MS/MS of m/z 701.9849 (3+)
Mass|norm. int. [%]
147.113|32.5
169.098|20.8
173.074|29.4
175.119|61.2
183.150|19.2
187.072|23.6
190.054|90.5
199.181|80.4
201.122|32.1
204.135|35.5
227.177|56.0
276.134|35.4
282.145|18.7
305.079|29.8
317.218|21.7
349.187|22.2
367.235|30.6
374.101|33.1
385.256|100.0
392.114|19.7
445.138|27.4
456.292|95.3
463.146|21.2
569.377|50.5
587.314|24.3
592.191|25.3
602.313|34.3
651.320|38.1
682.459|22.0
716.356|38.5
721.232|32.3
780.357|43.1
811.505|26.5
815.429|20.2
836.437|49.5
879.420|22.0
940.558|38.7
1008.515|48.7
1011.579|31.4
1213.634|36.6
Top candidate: FQVWDYAEGEVETM(+15.99)LDR (90%)
Modifications: oxidation on M14; Molecular formula: C93H134N22O32S; Mass error: +3.5 ppm; Matched intensity: 19%; Bonds covered: 5 of 16; Source protein: 5-hydroxymethyl-dUMP N-hydrolase (Dnph1, O35820); Protein positions: 129-145
Annotated peaks: 175.119 -> y1, 276.134 -> b2, 587.314 -> y5-64, 651.320 -> y5, 716.356 -> y6-64, 780.357 -> y6, 815.429 -> y7-64, 879.420 -> y7

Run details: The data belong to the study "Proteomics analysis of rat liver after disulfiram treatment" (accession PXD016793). Organism of origin: Rattus norvegicus. The study asks how long-term dietary disulfiram changes the liver proteome in relation to its anti-obesity effects. Male Sprague-Dawley rats were fed standard diet alone or supplemented with a low or high dose of disulfiram for 12 weeks (8 per group). Livers were analysed by label-free proteomics. Conditions of this sample: strain: Sprague-Dawley; material: liver; treatment: none (standard diet alone); dose: 0 mg/kg body weight; medium: standard diet; time: 12 weeks. Digestion was done with trypsin. Note that the data were acquired on Q Exactive with HCD fragmentation.